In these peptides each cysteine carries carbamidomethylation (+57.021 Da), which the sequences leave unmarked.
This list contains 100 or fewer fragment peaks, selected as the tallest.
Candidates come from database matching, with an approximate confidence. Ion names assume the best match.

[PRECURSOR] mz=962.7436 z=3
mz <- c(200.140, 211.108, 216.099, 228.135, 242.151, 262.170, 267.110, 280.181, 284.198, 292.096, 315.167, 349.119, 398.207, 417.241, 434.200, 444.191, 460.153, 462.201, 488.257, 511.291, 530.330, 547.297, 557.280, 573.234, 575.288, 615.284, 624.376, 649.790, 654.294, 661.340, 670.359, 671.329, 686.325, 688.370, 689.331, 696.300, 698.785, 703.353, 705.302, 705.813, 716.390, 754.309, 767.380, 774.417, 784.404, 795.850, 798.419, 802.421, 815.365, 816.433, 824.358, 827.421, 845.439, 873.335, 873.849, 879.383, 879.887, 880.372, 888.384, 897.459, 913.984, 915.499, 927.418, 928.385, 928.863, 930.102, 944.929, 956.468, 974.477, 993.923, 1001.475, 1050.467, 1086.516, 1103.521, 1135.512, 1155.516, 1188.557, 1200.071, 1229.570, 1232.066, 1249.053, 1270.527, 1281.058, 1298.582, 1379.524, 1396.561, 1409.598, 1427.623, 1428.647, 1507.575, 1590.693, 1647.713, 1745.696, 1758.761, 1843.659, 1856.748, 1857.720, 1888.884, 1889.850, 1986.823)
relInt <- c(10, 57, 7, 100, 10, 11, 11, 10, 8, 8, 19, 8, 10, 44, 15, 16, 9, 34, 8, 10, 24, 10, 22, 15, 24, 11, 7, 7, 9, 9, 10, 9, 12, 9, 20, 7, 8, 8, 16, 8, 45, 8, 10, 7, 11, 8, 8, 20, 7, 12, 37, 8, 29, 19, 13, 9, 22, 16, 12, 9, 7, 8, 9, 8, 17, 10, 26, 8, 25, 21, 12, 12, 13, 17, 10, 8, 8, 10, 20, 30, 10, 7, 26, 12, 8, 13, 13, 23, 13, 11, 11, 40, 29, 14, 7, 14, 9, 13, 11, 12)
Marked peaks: 280.181 (y(2)); 417.241 (y(3)); 530.330 (y(4)); 716.390 (y(6)); 845.439 (y(7)); 974.477 (y(8)); 1103.521 (y(9)); 1270.527 (y(10)); 1843.659 (y(15)); 228.135 (b(2)); 315.167 (b(3)); 689.331 (b(7)); 802.421 (b(8)); 915.499 (b(9)); 262.170 (y(2)-H2O); 827.421 (y(7)-H2O); 956.468 (y(8)-H2O); 1229.570 (y(11)-H3PO4); 615.284 (y(11)-H3PO4²⁺); 1396.561 (y(12)-H3PO4); 698.785 (y(12)-H3PO4²⁺); 1745.696 (y(15)-H3PO4); 1986.823 (y(17)-H3PO4); 993.923 (y(17)-H3PO4²⁺); 1050.467 (y(18)-H3PO4²⁺); 1135.512 (y(20)-H3PO4²⁺); 1281.058 (y(23)-H3PO4²⁺); 211.108 (b(2)-NH3); 784.404 (b(8)-H2O); 200.140 (a(2)); 661.340 (a(7)); 774.417 (a(8)); 216.099 (int. QS); 242.151 (int. LQ); 267.110 (int. HE); 284.198 (int. GLI); 292.096 (int. SGM[Oxidation]); 349.119 (int. SGM[Oxidation]G)
Top hit: VQSGM[Oxidation]GLILQGYES[Phospho]GS[Phospho]EEEGEIHEK[Label:2H(4)]
Confidence: 98%
Intensity explained: 46%
Protein's organism: Homo sapiens
Measured neutral mass: 2885.209 Da

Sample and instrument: The analysed material came from Homo sapiens. Experimental condition: strain: Jurkat (CD22BBz CAR clone) co-incubated with NALM6; material: cells; time: 15 min co-incubation; extract: phosphopeptides (TiO2 and Fe-NTA enrichment); fraction: high pH fraction 6. Cleaved with trypsin. Mass spectrometer Q Exactive HF-X, fragmentation HCD.